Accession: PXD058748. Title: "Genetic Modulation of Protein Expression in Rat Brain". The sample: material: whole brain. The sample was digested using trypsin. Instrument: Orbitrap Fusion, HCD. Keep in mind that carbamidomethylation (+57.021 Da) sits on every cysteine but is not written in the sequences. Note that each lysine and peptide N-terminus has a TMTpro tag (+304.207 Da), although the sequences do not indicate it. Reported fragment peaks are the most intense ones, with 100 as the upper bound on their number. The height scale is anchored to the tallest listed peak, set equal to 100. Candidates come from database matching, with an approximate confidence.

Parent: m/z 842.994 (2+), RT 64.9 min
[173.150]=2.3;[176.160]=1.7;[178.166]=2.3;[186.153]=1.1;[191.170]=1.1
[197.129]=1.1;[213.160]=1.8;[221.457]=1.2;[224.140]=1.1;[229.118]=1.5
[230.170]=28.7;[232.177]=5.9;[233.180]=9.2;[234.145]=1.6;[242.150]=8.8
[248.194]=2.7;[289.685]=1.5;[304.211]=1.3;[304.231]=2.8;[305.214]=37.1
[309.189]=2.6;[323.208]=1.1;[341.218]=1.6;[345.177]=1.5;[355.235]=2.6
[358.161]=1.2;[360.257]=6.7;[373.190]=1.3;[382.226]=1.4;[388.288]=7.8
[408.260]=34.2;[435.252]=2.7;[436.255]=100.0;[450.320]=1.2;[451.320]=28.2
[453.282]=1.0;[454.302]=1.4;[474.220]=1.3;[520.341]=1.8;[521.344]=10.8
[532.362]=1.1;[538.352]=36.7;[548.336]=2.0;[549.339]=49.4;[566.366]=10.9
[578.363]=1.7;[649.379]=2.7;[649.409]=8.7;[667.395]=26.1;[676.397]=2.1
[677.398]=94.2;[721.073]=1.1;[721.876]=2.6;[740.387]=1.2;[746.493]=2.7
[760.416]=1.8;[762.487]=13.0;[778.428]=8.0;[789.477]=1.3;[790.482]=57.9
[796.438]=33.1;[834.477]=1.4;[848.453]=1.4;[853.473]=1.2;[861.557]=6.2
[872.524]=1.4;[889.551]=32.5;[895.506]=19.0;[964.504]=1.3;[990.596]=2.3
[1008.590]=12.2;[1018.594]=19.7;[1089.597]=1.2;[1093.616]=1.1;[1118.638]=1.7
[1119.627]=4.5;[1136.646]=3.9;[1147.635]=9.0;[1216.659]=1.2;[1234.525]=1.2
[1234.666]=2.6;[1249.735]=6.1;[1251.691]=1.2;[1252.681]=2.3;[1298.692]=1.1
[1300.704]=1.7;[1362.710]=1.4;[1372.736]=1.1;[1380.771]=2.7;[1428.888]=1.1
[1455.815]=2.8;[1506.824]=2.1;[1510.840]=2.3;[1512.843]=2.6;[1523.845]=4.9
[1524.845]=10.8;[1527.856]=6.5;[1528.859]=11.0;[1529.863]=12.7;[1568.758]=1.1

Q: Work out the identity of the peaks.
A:
213.160  internal LV
229.118  internal VE
242.150  internal LQ
305.214  whole tag
341.218  internal QLV
355.235  internal LQL
358.161  internal VEE
408.260  a_1
436.255  b_1
451.320  y_1
454.302  internal LQLV
520.341  y_2-H2O
521.344  a_2
538.352  y_2
549.339  b_2
649.379  y_3-H2O
649.409  a_3
667.395  y_3
677.398  b_3
762.487  a_4
778.428  y_4-H2O
790.482  b_4
796.438  y_4
834.477  precursor-NH3 2+
861.557  a_5
872.524  b_5-NH3
889.551  b_5
895.506  y_5
990.596  a_6
1008.590  y_6
1018.594  b_6
1118.638  y_7-H2O
1119.627  y_7-NH3
1136.646  y_7
1147.635  b_7
1216.659  b_8-H2O
1234.666  b_8
1249.735  y_8

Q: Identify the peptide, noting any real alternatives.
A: MLQLVEESK, 99%

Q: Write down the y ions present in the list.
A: y1, y2, y3, y4, y5, y6, y7 and y8.

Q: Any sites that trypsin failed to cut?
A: Zero.

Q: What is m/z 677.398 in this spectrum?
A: The ion b_3 gives the peak at m/z 677.398; it corresponds to the first 3 residues (MLQ), charge 1+.

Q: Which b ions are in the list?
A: b1, b2, b3, b4, b5, b6, b7 and b8.